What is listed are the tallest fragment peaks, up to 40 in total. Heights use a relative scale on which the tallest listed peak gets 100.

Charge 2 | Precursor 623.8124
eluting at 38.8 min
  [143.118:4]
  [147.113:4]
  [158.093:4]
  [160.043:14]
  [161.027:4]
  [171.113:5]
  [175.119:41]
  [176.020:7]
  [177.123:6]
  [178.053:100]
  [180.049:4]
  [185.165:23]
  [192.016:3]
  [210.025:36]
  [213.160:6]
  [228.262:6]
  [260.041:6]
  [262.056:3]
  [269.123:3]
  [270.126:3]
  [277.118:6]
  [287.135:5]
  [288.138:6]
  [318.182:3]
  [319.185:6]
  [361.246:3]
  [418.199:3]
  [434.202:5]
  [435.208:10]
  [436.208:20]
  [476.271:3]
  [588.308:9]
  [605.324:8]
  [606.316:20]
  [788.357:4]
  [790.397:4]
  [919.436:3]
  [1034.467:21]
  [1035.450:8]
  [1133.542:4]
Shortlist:
- IVDEANEDTLK: 99%
Formula: C52H87N13O22
Calculated mass: 1245.6089 Da
Precursor error: +1.1 ppm
Intensity explained: 19%
Cleavages seen: 8 of 10
Peak annotations: 185.165 is a2 | 1034.467 is y9 | 605.324 is y5 | 213.160 is b2 | 1133.542 is y10 | 790.397 is y7 | 147.113 is y1 | 476.271 is y4 | 361.246 is y3 | 919.436 is y8

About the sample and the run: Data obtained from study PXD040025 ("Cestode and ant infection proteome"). The analysed material came from Temnothorax nylanderi. The study asks how the cestode Anomotaenia brevis changes its ant intermediate host Temnothorax nylanderi, which lives longer and changes behaviour and colour when infected. Haemolymph proteomes of infected ants and uninfected ants were compared to find parasite-secreted proteins and shifts in host proteins. The proteins underwent trypsin digestion. MS instrument: Q Exactive HF | fragmentation: HCD.